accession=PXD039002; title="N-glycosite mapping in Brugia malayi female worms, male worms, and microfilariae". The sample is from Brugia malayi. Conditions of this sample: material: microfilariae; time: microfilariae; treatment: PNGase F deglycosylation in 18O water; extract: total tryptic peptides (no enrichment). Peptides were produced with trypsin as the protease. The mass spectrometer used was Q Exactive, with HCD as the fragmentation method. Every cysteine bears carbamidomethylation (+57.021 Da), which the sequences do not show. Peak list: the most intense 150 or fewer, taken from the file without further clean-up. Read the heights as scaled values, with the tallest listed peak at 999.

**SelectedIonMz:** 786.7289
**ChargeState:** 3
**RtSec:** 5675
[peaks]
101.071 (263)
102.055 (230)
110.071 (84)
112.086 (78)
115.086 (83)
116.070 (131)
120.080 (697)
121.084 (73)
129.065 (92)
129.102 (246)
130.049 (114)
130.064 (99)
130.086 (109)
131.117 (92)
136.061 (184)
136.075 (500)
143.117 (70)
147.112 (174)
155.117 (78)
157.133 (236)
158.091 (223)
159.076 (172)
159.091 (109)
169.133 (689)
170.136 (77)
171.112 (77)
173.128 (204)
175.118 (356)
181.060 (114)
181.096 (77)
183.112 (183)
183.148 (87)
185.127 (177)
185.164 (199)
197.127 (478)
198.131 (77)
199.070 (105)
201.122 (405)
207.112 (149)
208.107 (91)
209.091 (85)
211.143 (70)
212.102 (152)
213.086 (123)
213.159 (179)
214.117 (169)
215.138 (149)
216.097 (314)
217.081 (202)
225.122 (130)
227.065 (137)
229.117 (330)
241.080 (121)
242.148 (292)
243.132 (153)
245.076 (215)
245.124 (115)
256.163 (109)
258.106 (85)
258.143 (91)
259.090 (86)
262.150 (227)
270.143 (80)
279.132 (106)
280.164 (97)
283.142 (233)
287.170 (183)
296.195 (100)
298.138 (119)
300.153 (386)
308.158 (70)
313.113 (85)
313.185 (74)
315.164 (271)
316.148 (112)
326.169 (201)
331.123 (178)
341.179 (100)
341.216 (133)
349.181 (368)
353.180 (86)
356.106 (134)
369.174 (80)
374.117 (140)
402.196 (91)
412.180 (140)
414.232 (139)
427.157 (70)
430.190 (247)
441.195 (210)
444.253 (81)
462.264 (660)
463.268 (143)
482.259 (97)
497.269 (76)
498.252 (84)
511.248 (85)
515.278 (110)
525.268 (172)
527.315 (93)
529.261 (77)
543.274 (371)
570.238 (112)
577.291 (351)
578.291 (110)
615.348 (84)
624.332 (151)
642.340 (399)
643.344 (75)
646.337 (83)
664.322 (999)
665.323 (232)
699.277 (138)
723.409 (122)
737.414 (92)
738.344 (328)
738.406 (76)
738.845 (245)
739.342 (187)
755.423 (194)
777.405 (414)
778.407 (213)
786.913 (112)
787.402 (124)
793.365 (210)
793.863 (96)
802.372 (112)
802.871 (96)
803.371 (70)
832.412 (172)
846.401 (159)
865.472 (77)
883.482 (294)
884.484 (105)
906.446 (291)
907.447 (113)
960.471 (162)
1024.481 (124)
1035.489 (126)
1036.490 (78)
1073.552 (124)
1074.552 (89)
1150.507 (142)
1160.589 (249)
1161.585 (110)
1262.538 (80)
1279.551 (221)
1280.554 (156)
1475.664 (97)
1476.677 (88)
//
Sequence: LDTGGVVIQPVEDEELSDLSSR [very high]
Modifications: none
Monoisotopic mass: 2357.1598 Da
Precursor mass error: +2.1 ppm
Measured neutral mass: 2357.165 Da
Order not shown by the fragments: L1-D2, T3-V6, P10-V11
Ions assigned: 664.322 y6; 462.264 y4; 777.405 y7; 201.122 a2; 642.340 b7; 543.274 b6; 349.181 y3; 175.118 y1; 577.291 y5; 229.117 b2; 738.344 y13++; 216.097 int(TGG); 883.482 b9; 906.446 y8; 315.164 int(TGGV); 101.071 Q immonium; 738.845 y13++ M+1; 665.323 y6 M+1; 102.055 E immonium; 262.150 y2; 158.091 y1-NH3; 1279.551 y11; 778.407 y7 M+1; 441.195 int(PVED); 793.365 y14-H2O++; 326.169 int(PVE); 755.423 b8; 739.342 y13++ M+2; 331.123 int(DTGG); 525.268 b6-H2O; 214.117 int(GGV); 1280.554 y11 M+1; 624.332 b7-H2O; 463.268 y4 M+1; 1150.507 y10; 374.117 int(EDE); 699.277 int(PVEDEE); 356.106 int(EDE-H2O); 341.216 int(VIQ); 1035.489 y9; 298.138 int(LSD-H2O); 245.124 y2-NH3; 907.447 y8 M+1; 316.148 int(LSD); 570.238 int(PVEDE); 802.372 y14++; 515.278 a6; 578.291 y5 M+1; 256.163 int(GVV); 884.484 b9 M+1; 1475.664 y13; 802.871 y14++ M+1; 793.863 y14-H2O++ M+1; 737.414 b8-H2O; 1476.677 y13 M+1; 444.253 y4-H2O; 1262.538 y11-NH3; 369.174 b4-H2O; 1036.490 y9 M+1; 112.086 R-NH3 immonium; 865.472 b9-H2O; 643.344 b7 M+1; 313.185 int(GGVV); 803.371 y14++ M+2; 308.158 int(PVE-H2O)